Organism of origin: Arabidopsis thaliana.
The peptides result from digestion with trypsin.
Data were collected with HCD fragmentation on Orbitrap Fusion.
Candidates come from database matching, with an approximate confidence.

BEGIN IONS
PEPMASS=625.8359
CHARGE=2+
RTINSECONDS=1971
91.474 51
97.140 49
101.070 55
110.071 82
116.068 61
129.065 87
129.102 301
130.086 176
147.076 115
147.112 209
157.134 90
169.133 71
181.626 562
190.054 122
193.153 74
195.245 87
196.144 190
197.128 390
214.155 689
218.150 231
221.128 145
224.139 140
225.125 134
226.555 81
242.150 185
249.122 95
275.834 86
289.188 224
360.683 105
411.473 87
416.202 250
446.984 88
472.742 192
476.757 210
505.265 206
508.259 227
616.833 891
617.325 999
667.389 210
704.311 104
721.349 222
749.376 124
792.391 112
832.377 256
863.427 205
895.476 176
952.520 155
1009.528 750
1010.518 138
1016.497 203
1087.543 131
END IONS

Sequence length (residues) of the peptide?
The peptide has 12 residues.

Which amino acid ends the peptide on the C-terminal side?
It is lysine (K).

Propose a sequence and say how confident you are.
QIGGPMHQLAAK
Est. probability: 99%

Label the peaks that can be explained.
a1	101.070
Imm-H	110.071
y1-H2O	129.102
y1-NH3	130.086
y1	147.112
a2	214.155
y2	218.150
b2-H2O	224.139
b2-NH3	225.125
b2	242.150
y3	289.188
b8-H2O++	416.202
b9-H2O++	472.742
y9++	476.757
y10++	505.265
b10-H2O++	508.259
parent-H2O++	616.833
parent-NH3++	617.325
y6	667.389
b7	721.349
b8-NH3	832.377
y8	895.476
y10	1009.528
b10-NH3	1016.497
b11-NH3	1087.543

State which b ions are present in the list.
b2 and b7.

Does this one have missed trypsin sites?
No missed sites.

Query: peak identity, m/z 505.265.
The annotation at m/z 505.265 is y10++, which stands for the last 10 residues (GGPMHQLAAK), charge 2+.